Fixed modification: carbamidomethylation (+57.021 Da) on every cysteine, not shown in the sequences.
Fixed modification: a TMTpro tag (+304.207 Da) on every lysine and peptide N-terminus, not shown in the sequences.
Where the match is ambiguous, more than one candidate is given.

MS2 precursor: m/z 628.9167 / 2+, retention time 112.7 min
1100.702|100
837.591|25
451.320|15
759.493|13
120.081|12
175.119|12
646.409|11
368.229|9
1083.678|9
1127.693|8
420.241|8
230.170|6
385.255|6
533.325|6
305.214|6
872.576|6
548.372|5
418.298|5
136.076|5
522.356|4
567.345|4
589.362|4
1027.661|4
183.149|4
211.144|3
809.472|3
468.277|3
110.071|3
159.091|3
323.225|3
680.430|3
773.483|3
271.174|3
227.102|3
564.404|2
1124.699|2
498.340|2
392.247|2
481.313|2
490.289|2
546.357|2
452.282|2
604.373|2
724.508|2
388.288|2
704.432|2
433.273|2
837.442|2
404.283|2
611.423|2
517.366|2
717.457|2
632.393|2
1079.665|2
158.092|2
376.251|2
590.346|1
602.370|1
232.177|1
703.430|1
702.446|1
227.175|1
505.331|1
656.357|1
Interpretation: DILLLPLR
Confidence: confident, 99%
Modifications: only the fixed ones
Share of listed intensity explained: 32%
Protein's organism: Mus musculus
Neutral mass: 1255.819 Da
Matched peaks:
- y7, 837.591
- b4, 759.493
- y1, 175.119
- b3, 646.409
- y3-NH3, 368.229
- b1, 420.241
- y3, 385.255
- b2, 533.325
- whole tag, 305.214
- b5, 872.576
- y2-NH3, 271.174
- y4, 498.340
- a1, 392.247
- y4-NH3, 481.313
- y6, 724.508
- y5, 611.423
- y1-NH3, 158.092
- a2, 505.331

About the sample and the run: The sample derives from Mus musculus. Conditions of this sample: material: chondrocytes; extract: total protein (unenriched); fraction: 05. The digest was prepared with trypsin. MS instrument: Orbitrap Fusion Lumos.